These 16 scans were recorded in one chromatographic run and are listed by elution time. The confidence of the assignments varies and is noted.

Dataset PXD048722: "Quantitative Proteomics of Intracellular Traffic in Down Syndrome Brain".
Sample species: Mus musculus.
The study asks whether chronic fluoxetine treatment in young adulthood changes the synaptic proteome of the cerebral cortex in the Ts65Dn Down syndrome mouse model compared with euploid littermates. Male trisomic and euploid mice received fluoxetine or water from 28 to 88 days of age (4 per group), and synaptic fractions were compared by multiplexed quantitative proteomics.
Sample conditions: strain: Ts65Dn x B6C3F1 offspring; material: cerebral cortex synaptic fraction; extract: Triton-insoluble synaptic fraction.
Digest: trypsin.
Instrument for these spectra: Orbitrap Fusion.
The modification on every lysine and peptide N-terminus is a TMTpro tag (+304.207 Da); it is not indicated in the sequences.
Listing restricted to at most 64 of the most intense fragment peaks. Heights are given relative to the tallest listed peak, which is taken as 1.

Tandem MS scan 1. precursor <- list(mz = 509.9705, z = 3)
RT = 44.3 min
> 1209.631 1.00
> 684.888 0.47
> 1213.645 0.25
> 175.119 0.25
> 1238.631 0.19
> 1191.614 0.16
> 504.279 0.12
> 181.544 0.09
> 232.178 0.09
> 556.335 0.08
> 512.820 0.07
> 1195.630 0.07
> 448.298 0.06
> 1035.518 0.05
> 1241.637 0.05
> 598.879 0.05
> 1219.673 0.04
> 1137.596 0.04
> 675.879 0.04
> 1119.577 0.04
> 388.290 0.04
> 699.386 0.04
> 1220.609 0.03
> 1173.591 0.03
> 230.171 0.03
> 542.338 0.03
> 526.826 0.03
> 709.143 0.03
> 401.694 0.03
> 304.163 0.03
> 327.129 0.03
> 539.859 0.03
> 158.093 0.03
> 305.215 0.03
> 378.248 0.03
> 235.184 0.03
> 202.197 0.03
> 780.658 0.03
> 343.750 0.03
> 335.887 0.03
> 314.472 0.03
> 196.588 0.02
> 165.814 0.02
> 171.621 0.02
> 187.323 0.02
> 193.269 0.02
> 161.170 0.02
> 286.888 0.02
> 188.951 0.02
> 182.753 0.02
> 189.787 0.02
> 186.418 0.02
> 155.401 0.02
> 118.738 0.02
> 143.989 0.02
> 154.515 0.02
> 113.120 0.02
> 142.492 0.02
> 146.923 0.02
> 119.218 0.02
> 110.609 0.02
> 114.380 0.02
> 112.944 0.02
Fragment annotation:
y1 +R	175.119
y2 +E	304.163
y4 +SL	504.279
b3^2 +GTK	448.298
b4^2 +E	512.820
b5^2 +S	556.335
y1-17	158.093
tag ion	305.215
Sequences that fit:
#1 GTKESLER (90%)
Mods: only the fixed ones
Intensity explained: 15%
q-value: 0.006
From protein: Neurofilament medium polypeptide (Nefm, P08553)
Organism: Mus musculus

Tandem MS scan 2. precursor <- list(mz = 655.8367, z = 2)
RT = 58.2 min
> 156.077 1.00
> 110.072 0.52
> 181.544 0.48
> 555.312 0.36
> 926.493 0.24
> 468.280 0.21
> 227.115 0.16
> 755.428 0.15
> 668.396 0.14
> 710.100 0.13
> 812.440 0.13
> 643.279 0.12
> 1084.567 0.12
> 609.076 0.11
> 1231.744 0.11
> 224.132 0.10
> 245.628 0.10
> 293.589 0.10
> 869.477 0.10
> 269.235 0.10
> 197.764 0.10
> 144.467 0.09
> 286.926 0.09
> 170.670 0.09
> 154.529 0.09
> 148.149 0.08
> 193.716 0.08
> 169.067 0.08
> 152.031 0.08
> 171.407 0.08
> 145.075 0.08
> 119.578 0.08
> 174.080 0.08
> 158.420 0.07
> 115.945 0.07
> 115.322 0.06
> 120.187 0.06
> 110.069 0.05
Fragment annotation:
y1 +H	156.077
y2 +A	227.115
y8	643.279
b1 +Y	468.280
b2 +S	555.312
b3 +L	668.396
b4 +S	755.428
b6 +GG	869.477
b7 +G	926.493
b9 +AS	1084.567
immonium H	110.072
Sequences that fit:
#1 YSLSGGGASAH (99%)
Mods: only the fixed ones
Intensity explained: 53%
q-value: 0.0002
From protein: Serine/threonine-protein kinase 24 (Stk24, Q99KH8)
Organism: Mus musculus

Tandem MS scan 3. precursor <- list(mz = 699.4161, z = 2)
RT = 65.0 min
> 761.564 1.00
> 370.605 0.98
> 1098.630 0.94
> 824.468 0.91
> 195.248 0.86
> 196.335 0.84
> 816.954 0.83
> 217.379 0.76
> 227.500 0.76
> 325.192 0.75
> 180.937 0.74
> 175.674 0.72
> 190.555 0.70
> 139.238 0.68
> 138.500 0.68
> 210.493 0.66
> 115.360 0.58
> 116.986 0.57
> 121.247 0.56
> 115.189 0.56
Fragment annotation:
y5	824.468
Sequences that fit:
#1 TPASGTQK (60%)
#2 another sequence or form (40%)

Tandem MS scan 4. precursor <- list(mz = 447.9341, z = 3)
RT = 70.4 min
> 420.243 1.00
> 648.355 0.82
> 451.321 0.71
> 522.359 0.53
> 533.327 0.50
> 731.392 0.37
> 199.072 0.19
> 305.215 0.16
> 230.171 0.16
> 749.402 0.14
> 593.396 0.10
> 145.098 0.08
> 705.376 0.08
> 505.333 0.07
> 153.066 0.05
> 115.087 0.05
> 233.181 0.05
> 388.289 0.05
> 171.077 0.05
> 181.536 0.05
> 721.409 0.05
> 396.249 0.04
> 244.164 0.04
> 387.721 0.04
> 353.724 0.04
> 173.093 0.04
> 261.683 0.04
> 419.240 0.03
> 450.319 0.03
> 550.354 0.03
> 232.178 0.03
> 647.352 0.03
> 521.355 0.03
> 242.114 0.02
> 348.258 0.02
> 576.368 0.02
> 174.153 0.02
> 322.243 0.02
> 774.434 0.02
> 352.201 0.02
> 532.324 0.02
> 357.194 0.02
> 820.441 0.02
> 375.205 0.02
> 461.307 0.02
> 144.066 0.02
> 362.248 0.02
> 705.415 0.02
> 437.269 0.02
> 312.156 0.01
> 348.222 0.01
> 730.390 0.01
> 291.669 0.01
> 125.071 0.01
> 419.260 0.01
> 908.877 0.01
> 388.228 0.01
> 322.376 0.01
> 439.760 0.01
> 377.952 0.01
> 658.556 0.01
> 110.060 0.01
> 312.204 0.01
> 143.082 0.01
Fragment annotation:
y1 +K	451.321
y2 +A	522.359
y2^2	261.683
y3 +A	593.396
b1 +D	420.243
b2 +I	533.327
b3 +D	648.355
b4 +T	749.402
b5 +A	820.441
y3-17	576.368
b4-18	731.392
a2	505.333
a4	721.409
int. AA-28	115.087
int. AA	143.082
int. TA-28	145.098
int. TA	173.093
tag ion	305.215
Sequences that fit:
#1 DIDTAAK (99%)
Mods: only the fixed ones
Intensity explained: 76%
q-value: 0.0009

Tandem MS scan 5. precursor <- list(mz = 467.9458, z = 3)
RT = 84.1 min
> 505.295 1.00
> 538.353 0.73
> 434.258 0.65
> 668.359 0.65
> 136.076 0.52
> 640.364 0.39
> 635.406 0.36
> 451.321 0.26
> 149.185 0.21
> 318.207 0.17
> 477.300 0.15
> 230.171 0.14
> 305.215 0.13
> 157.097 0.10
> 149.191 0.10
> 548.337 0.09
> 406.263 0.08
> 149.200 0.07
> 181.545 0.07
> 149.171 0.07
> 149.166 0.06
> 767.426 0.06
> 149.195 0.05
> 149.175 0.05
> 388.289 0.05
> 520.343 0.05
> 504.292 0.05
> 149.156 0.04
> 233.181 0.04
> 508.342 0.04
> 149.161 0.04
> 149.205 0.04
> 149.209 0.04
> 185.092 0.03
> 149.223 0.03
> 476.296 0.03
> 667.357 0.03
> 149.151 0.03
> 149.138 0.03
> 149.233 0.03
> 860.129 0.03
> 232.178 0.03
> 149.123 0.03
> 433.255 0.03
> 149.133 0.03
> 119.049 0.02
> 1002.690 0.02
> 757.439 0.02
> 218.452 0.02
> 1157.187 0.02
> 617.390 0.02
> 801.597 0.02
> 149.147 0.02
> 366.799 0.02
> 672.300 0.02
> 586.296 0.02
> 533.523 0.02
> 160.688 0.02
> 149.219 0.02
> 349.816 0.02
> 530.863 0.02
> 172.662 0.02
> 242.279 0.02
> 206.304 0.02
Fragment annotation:
y1 +K	451.321
y2 +S	538.353
y3 +P	635.406
y3^2	318.207
b1 +E	434.258
b2 +A	505.295
b3 +Y	668.359
b4 +V	767.426
y2-18	520.343
y3-18	617.390
a1	406.263
a2	477.300
a3	640.364
int. PS-28	157.097
int. PS	185.092
immonium Y	136.076
tag ion	305.215
Sequences that fit:
#1 EAYVPSK (99%)
Mods: only the fixed ones
Intensity explained: 73%
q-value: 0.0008
From protein: Coronin-1B (Coro1b, Q9WUM3)
Organism: Mus musculus

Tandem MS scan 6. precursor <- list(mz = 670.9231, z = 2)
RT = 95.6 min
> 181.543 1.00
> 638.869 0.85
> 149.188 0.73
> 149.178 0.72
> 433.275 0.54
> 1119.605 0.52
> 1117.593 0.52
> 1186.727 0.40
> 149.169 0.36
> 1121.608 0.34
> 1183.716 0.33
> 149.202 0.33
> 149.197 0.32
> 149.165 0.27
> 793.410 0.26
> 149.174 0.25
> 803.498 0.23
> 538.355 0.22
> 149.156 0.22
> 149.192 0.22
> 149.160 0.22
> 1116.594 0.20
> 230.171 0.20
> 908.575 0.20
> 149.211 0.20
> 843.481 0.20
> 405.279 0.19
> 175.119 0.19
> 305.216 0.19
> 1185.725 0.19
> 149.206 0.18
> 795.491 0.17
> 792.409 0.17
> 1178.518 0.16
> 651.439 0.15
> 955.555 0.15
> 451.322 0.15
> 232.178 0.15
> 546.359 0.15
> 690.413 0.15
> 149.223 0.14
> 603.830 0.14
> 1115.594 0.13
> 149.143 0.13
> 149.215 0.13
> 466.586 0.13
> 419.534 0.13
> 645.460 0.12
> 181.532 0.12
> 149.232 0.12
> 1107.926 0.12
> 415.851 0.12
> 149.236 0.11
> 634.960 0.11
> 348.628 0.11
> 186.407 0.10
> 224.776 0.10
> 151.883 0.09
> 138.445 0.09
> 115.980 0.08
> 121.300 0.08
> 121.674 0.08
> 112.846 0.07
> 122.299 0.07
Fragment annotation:
y1 +K	451.322
y2 +S	538.355
y3 +L	651.439
y5 +GS	795.491
y6 +L	908.575
b1 +Q	433.275
b2 +L	546.359
b4 +GS	690.413
b5 +L	803.498
a1	405.279
tag ion	305.216
Sequences that fit:
#1 QLGSLSK (90%)
Mods: only the fixed ones
Intensity explained: 16%
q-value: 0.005
From protein: Actin-binding protein WASF2 (Wasf2, Q8BH43)
Organism: Mus musculus

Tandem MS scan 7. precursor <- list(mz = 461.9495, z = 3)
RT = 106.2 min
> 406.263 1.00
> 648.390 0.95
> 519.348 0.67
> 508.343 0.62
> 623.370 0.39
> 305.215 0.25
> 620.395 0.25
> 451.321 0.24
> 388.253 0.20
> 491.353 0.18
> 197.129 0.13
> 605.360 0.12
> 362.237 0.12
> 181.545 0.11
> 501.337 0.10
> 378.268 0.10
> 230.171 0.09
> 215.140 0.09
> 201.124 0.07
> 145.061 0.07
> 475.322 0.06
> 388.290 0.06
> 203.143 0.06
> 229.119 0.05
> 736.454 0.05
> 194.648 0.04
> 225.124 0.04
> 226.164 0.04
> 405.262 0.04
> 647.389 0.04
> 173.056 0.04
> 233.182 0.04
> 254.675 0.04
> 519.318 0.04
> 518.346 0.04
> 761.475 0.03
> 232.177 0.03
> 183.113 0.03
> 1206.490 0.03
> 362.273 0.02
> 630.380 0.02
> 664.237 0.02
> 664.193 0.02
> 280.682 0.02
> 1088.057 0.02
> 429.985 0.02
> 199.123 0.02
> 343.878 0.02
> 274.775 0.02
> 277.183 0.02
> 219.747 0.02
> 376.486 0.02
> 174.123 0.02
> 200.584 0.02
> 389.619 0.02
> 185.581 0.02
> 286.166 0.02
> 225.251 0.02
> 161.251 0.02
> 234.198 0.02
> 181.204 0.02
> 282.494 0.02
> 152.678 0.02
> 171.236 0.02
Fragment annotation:
y1 +K	451.321
y1^2	226.164
y2 +G	508.343
y2^2	254.675
y3 +D	623.370
y4 +L	736.454
b1 +T	406.263
b2 +I	519.348
b3 +E	648.390
b4 +L	761.475
y3-18	605.360
b2-18	501.337
b3-18	630.380
a1	378.268
a2	491.353
a3	620.395
int. DG-28	145.061
int. DG	173.056
int. LD-28	201.124
int. LD	229.119
tag ion	305.215
Sequences that fit:
#1 TIELDGK (95%)
Mods: only the fixed ones
Intensity explained: 75%
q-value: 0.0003

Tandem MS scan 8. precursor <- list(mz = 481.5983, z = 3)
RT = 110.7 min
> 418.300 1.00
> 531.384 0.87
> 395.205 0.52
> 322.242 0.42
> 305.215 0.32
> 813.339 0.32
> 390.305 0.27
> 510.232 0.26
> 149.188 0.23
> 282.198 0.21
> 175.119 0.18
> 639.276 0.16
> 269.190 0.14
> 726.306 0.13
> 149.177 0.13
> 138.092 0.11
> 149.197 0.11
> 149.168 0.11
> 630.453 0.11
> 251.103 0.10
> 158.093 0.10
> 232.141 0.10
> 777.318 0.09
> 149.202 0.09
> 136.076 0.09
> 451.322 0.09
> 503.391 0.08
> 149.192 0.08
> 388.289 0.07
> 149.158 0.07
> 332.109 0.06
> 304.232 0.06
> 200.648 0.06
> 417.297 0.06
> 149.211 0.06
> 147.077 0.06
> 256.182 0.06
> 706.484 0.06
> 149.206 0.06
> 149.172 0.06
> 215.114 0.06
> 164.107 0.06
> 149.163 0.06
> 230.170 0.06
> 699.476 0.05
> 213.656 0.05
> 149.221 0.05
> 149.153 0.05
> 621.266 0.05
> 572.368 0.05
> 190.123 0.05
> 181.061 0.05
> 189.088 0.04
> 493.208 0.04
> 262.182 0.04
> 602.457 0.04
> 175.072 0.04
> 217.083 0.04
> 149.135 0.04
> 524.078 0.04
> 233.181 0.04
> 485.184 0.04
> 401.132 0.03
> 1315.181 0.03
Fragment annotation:
y1 +R	175.119
y2 +G	232.141
y3 +Y	395.205
y4 +D	510.232
y5 +E	639.276
y6 +S	726.306
y7 +S	813.339
b1 +L	418.300
b2 +L	531.384
b3 +V	630.453
y1-17	158.093
y2-17	215.114
y4-17	493.208
y5-18	621.266
b4-18	699.476
a1	390.305
a2	503.391
a3	602.457
int. SS-28	147.077
int. SS	175.072
int. SE-28	189.088
int. SE	217.083
int. SED	332.109
immonium Y	136.076
tag ion	305.215
Sequences that fit:
#1 LLVSSEDYGR (99%)
Mods: only the fixed ones
Intensity explained: 60%
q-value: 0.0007
From protein: Spectrin alpha chain, non-erythrocytic 1 (Sptan1, P16546)
Organism: Mus musculus

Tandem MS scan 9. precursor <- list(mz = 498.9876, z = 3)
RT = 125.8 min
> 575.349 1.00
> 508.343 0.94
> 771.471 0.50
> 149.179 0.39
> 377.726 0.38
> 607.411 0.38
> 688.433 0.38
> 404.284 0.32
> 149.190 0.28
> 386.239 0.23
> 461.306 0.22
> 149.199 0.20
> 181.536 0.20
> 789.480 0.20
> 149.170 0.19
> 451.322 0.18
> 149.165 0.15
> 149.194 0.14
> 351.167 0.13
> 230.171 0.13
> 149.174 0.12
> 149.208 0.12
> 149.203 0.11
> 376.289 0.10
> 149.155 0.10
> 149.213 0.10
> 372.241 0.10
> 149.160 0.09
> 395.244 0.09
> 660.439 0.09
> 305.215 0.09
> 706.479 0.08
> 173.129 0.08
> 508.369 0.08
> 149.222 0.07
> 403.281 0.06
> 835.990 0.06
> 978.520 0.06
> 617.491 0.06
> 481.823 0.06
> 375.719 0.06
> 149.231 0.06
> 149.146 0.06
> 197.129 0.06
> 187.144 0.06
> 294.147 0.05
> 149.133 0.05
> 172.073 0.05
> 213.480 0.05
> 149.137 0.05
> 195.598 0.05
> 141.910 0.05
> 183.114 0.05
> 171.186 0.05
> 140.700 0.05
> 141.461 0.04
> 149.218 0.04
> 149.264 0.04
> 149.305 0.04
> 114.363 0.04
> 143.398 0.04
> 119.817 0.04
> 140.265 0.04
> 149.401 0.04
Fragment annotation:
y1 +K	451.322
y2 +G	508.343
y3 +V	607.411
y4 +V	706.479
b1 +V	404.284
b2 +G	461.306
b3 +N	575.349
b4 +L	688.433
b5 +T	789.480
b5-18	771.471
a1	376.289
a4	660.439
int. GN	172.073
tag ion	305.215
Sequences that fit:
#1 VGNLTVVGK (99%)
Mods: only the fixed ones
Intensity explained: 48%
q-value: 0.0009
From protein: Aspartate aminotransferase, cytoplasmic (Got1, P05201)
Organism: Mus musculus

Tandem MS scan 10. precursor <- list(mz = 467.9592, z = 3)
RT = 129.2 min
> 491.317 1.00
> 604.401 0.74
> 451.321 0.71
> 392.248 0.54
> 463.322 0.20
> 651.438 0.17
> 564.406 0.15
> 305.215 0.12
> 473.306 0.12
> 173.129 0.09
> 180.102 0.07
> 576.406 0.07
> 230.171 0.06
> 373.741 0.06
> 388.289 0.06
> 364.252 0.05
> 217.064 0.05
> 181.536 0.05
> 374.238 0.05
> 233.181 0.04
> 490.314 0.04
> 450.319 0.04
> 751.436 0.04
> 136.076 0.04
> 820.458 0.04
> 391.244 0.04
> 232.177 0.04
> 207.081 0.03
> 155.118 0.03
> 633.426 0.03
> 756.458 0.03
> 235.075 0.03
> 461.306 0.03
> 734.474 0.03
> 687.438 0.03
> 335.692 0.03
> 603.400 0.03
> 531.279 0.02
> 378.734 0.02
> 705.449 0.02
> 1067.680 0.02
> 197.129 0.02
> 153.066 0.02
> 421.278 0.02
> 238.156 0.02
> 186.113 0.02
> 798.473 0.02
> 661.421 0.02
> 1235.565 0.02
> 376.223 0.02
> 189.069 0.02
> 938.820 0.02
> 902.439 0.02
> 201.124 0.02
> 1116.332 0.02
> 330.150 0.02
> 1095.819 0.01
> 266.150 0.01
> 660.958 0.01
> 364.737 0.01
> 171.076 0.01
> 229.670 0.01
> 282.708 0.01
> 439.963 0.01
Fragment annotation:
y1 +K	451.321
y2 +L	564.406
y2^2	282.708
y3 +S	651.438
y4 +M[Oxidation]	798.473
b1 +S	392.248
b2 +V	491.317
b3 +L	604.401
b4 +M[Oxidation]	751.436
y3-18	633.426
y4-64	734.474
b2-18	473.306
b4-64	687.438
b5-18	820.458
a1	364.252
a2	463.322
a3	576.406
int. SL-28	173.129
int. SL	201.124
int. M[Oxidation]S-28	207.081
int. M[Oxidation]S-18	217.064
int. M[Oxidation]S	235.075
tag ion	305.215
Sequences that fit:
#1 SVLM[Oxidation]SLK (99%)
Mods: oxidation on M4
Intensity explained: 79%
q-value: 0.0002
From protein: Clathrin light chain B (Cltb, Q6IRU5)
Organism: Mus musculus

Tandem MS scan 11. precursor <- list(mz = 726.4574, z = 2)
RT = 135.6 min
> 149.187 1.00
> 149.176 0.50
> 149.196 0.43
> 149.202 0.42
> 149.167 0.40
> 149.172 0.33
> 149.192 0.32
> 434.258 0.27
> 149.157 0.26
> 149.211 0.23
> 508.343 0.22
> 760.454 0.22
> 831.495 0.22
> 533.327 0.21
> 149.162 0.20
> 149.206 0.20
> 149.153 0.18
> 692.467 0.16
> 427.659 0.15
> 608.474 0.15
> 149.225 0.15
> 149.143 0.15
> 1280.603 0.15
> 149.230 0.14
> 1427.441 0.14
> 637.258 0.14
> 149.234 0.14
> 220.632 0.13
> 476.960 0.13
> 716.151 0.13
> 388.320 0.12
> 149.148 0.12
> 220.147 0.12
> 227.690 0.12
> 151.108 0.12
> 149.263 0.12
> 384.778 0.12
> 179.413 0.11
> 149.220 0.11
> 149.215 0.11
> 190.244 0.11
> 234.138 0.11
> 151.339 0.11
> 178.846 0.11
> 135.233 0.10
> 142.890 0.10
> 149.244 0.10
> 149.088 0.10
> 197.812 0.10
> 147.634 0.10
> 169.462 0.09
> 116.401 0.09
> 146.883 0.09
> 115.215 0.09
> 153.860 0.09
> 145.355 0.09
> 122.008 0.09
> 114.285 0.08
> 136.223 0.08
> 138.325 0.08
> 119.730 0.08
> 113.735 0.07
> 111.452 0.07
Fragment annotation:
y2 +GK	508.343
y4 +AL	692.467
b1 +E	434.258
b2 +V	533.327
b4 +LN	760.454
b5 +A	831.495
Sequences that fit:
#1 EVLNALGK (90%)
Mods: only the fixed ones
Intensity explained: 12%
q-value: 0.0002
From protein: Amine oxidase [flavin-containing] A (Maoa, Q64133)
Organism: Mus musculus

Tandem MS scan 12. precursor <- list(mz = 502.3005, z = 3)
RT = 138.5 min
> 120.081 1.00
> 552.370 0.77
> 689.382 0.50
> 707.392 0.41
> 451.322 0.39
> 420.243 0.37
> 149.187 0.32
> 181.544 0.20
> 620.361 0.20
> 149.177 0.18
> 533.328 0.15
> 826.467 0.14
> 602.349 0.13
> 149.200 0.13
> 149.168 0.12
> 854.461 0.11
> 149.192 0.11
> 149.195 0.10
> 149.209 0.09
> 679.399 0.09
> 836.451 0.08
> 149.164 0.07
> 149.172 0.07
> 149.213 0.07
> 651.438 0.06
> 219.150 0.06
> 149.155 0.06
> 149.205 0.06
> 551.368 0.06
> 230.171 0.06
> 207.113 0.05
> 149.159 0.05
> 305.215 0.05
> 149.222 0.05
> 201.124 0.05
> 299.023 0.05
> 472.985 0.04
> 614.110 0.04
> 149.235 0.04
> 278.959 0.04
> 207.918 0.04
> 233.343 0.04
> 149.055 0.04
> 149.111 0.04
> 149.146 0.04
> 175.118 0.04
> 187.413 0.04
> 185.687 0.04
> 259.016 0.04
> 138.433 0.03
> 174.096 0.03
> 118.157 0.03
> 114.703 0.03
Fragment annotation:
y1 +K	451.322
y2 +T	552.370
y3 +V	651.438
b1 +D	420.243
b2 +L	533.328
b3 +S	620.361
b4 +S	707.392
b5 +F	854.461
b3-18	602.349
b4-18	689.382
b5-18	836.451
a4	679.399
a5	826.467
int. LS	201.124
immonium F	120.081
tag ion	305.215
Sequences that fit:
#1 DLSSFVTK (99%)
Mods: only the fixed ones
Intensity explained: 63%
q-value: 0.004

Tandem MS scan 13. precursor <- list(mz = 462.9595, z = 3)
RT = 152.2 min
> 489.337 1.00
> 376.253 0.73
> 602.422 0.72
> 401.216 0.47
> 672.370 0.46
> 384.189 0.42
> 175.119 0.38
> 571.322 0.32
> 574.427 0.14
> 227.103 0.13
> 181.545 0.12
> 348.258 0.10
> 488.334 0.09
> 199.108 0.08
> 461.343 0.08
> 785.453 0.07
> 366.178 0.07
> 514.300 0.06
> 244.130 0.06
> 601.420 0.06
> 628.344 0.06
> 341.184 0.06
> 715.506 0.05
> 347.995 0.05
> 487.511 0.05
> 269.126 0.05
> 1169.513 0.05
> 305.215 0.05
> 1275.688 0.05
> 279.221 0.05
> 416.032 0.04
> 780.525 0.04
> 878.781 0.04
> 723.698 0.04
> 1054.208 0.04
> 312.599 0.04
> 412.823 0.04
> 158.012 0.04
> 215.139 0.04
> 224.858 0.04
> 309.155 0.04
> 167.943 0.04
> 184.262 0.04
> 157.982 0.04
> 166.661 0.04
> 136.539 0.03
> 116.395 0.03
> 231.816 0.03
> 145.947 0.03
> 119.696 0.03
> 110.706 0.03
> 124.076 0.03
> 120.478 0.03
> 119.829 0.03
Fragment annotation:
y1 +R	175.119
y3 +PE	401.216
y4 +I	514.300
y5 +G	571.322
y6 +T	672.370
y7 +I	785.453
b1 +A	376.253
b2 +L	489.337
b3 +L	602.422
b4 +I	715.506
y3-17	384.189
a1	348.258
a2	461.343
a3	574.427
int. PE-28	199.108
int. IT	215.139
int. PE	227.103
tag ion	305.215
Sequences that fit:
#1 ALLITGIPER (99%)
Mods: only the fixed ones
Intensity explained: 76%
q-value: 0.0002
From protein: PNMA family member 8B (Pnma8b, G3X9N3)
Organism: Mus musculus

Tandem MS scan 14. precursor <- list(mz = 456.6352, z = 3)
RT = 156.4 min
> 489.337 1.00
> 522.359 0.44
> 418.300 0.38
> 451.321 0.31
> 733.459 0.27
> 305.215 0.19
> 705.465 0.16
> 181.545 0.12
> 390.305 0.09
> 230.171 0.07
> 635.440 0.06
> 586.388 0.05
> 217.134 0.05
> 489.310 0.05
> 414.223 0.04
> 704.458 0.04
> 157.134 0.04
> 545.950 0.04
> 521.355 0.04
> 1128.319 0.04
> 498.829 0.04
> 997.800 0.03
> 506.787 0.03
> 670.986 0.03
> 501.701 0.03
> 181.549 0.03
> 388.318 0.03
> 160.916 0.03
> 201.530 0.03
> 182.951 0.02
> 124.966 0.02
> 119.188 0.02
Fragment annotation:
y1 +K	451.321
y2 +A	522.359
y3 +I	635.440
b1 +L	418.300
b2 +A	489.337
b3 +P	586.388
b4 +F	733.459
a1	390.305
a4	705.465
tag ion	305.215
Sequences that fit:
#1 LAPFIAK (95%)
Mods: only the fixed ones
Intensity explained: 77%
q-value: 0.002

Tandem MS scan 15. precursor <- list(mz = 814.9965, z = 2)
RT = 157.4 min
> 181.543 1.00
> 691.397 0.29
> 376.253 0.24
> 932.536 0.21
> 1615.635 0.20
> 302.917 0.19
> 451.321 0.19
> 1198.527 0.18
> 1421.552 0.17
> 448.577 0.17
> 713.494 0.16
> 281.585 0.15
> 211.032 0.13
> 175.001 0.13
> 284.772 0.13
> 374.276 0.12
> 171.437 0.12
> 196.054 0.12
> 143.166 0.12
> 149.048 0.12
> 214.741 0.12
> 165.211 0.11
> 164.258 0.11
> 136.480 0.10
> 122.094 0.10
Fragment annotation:
y1 +K	451.321
b1 +A	376.253
b4 +LSD	691.397
b6 +LQ	932.536
Sequences that fit:
#1 ALSDLQFVK (98%)
Mods: only the fixed ones
Intensity explained: 20%
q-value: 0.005
From protein: Metal transporter CNNM2 (Cnnm2, Q3TWN3)
Organism: Mus musculus

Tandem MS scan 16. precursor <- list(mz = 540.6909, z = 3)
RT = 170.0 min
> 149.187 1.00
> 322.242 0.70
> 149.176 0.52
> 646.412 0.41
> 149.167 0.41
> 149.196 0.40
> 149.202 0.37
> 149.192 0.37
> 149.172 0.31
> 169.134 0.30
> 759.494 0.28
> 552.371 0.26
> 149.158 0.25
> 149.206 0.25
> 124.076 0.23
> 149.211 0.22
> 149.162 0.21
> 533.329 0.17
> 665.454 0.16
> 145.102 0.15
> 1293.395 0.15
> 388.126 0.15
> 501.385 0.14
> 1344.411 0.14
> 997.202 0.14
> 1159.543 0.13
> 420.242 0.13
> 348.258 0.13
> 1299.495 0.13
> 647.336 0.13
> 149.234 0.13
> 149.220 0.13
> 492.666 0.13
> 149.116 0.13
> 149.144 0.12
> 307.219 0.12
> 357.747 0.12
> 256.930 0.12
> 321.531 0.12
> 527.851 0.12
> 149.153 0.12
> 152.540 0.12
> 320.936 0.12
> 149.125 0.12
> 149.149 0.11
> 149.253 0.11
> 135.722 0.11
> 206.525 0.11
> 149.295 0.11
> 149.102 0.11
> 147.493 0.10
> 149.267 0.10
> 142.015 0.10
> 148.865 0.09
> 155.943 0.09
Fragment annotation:
y2 +TK	552.371
y3 +I	665.454
b1 +D	420.242
b2 +I	533.329
b3 +L	646.412
b4 +L	759.494
Sequences that fit:
#1 DILLPVITK (90%)
Mods: only the fixed ones
Intensity explained: 13%
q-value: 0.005
From protein: Dedicator of cytokinesis protein 2 (Dock2, Q8C3J5)
Organism: Mus musculus